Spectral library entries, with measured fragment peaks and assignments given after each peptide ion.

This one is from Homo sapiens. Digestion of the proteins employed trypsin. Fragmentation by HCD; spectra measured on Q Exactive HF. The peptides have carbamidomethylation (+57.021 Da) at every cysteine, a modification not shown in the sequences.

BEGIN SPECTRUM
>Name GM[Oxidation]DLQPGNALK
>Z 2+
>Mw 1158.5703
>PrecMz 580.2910
# m/e,relative abundance,annotation
110.072,43,
113.072,7,
120.082,10,
124.040,25,
129.103,26,y1-18
130.087,10,y1-17
136.077,21,
141.067,14,b2-64
147.115,28,y1
149.046,7,
158.094,7,
169.135,6,
171.114,18,
173.093,6,
173.130,6,
175.120,27,
188.038,16,
200.141,15,
201.090,7,
201.126,13,
205.065,22,b2
223.157,6,
240.138,7,
251.104,26,
255.148,6,
256.094,7,b3-64
258.149,10,
269.127,9,int PGN
276.160,11,
306.147,7,
320.093,49,b3
340.164,16,int PGNA
357.182,7,int DLQ
405.186,15,a4
425.254,6,
433.178,7,b4
451.202,14,
453.246,15,int PGNAL
497.246,10,
532.292,10,
559.316,7,
562.274,8,
568.263,9,
586.289,6,
599.355,100,y6
695.359,8,
696.352,6,
705.325,21,
709.403,13,
710.386,26,y7-17
723.345,7,
727.410,7,y7
752.376,12,
755.345,8,
804.394,10,
812.406,8,
845.449,8,
883.426,7,
901.448,34,
903.475,7,
931.477,10,
955.515,19,
1020.494,6,
1038.499,6,
END SPECTRUM
Assignment confidence: 0.99

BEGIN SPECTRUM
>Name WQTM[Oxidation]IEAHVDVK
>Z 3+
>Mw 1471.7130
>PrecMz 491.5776
# m/e,relative abundance,annotation
110.072,22,Imm-H
120.082,17,
129.103,29,y1-18
130.087,12,y1-17
132.082,13,
136.077,11,
147.114,35,y1
157.098,34,
157.134,5,
159.093,85,Imm-W
169.135,8,
170.061,100,
171.114,6,
173.130,6,
175.120,22,
183.114,7,
183.151,7,
185.093,46,
185.167,5,
187.089,9,
197.131,6,
201.125,92,
204.114,14,
209.106,5,
214.057,7,
228.174,7,
229.123,11,
244.169,7,
246.183,60,y2
249.094,12,
263.104,5,
280.131,6,
286.166,39,
298.122,15,b2-17
305.692,6,
342.115,8,
352.162,9,int HVD
360.124,8,
361.209,9,y3
378.209,55,
402.984,7,
423.202,9,int AHVD
451.237,6,
460.281,8,y4
474.270,9,
552.240,7,
571.322,98,
597.336,10,y5
603.319,6,
610.367,8,
635.316,10,y11-17^2+
658.354,50,
665.324,7,
668.360,19,
700.832,7,
737.389,5,
755.408,94,
779.409,7,y7-18
797.417,22,y7
910.499,13,y8
913.399,7,
960.445,9,
1024.441,9,
1146.385,5,
END SPECTRUM
Assignment confidence: 0.99

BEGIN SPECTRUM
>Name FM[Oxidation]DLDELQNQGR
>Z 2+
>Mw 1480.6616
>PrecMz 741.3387
# m/e,relative abundance,annotation
110.072,18,
114.631,4,
120.082,35,Imm-F
129.103,14,
131.542,5,
136.077,15,
159.077,5,
159.093,8,
173.130,12,
175.120,30,y1
187.147,6,
201.125,8,int DL-28
203.122,16,
212.108,7,
214.088,100,
216.102,8,
229.122,6,int DL
231.116,16,b2-64
232.146,9,y2
244.009,5,
253.094,9,
263.074,14,int M[Oxidation]D
266.126,5,
272.176,5,
281.055,7,
295.111,24,b2
299.062,7,
332.139,5,
339.136,5,
346.141,13,b3-64
366.180,10,
376.157,8,int M[Oxidation]DL
410.140,39,b3
415.039,6,
436.125,6,
466.252,5,
474.248,33,y4
475.245,7,
495.231,10,
542.286,5,
571.353,14,
585.277,6,y5-17
602.306,34,y5
638.256,7,b5
693.297,5,
701.322,5,
709.348,14,precursor-64^2+
715.390,27,y6
723.393,10,
724.380,12,
814.686,6,
826.420,6,y7-18
843.380,5,
844.435,33,y7
942.427,6,y8-17
959.459,66,y8
961.476,8,
1018.537,8,
1053.997,6,
1072.545,22,y9
1123.502,6,
1169.557,11,y10-18
1170.557,12,y10-17
1187.573,88,y10
END SPECTRUM
Assignment confidence: 0.99

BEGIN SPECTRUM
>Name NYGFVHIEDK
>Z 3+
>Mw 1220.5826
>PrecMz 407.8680
# m/e,relative abundance,annotation
110.072,100,Imm-H
120.082,79,Imm-F
129.104,44,y1-18
130.088,34,y1-17
136.077,77,Imm-Y
146.062,37,
147.045,15,
147.114,86,y1
157.066,12,
157.134,29,
166.062,12,
173.130,19,
175.120,45,
177.104,52,int GF-28
185.129,13,
195.042,21,
197.131,12,
199.183,15,
205.099,30,int GF
215.140,36,
216.067,12,
219.152,34,
223.159,26,int HI-28
231.078,87,
233.096,25,
233.166,47,
235.122,23,
237.139,25,int VH
243.138,22,
244.138,11,
244.170,39,
250.120,54,a2
251.154,26,int HI
259.075,18,
260.200,13,
262.143,49,y2
294.183,12,
321.169,65,y5^2+
341.222,35,
347.168,29,
350.222,13,int VHI
362.186,14,y6-17^2+
370.705,34,y6^2+
373.173,29,y3-18
390.237,11,
391.185,14,y3
395.204,19,
403.708,14,
441.228,18,int GFVH
444.238,22,y7^2+
460.254,41,
472.749,19,y8^2+
477.745,12,
495.225,17,int HIED
504.271,56,y4
541.253,11,
554.310,12,
573.339,26,
589.318,13,
630.384,16,
641.328,68,y5
716.387,17,
740.396,18,y6
741.386,12,
END SPECTRUM
Assignment confidence: 0.99